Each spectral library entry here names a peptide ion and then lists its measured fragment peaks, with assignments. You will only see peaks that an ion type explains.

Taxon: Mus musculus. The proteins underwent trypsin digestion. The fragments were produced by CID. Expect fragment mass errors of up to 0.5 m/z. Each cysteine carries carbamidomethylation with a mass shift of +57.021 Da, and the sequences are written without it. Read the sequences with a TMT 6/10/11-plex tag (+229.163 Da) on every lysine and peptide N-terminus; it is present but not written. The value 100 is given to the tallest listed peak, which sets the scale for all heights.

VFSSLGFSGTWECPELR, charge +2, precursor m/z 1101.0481
1092.2 <100> <precursor-H2O^2>
1438.8 <96> <y12>
1873.0 <68> <y16>
1234.6 <66> <y10>
1054.8 <66> <b8>
1527.9 <65> <b12>
1725.9 <61> <y15>
1147.6 <59> <y9>
674.4 <53> <y5>
820.7 <49> <b6>
967.6 <45> <b7>
1381.8 <42> <y11>
1398.9 <38> <b11>
1687.9 <35> <b13>
1551.8 <34> <y13>
476.5 <33> <b2>
939.7 <32> <a7>
650.5 <30> <b4>
1638.9 <28> <y14>
632.4 <24> <b4-H2O>
1090.5 <24> <y8>
1072.6 <23> <y8-H2O>
1055.6 <23> <b8 M+1>
989.5 <22> <y7>
1380.8 <20> <b11-H2O>
802.5 <19> <b6-H2O>
1212.7 <18> <b10>
574.6 <18> <y9^2>
1148.6 <18> <y9 M+1>
Match confidence: 99%

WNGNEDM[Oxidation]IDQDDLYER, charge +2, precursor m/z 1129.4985
938.6 <100> <y7>
945.6 <83> <b6>
1320.6 <72> <b9>
695.3 <66> <y5>
580.4 <49> <y4>
1678.8 <38> <b12>
1313.6 <33> <y10>
1563.8 <25> <b11>
1120.7 <22> <precursor-H2O^2>
921.5 <21> <y7-NH3>
1205.6 <19> <b8>
1728.8 <19> <y14>
1053.5 <14> <y8>
581.2 <13> <y4 M+1>
1302.7 <9> <b9-H2O>
1564.7 <7> <b11 M+1>
Match confidence: 99%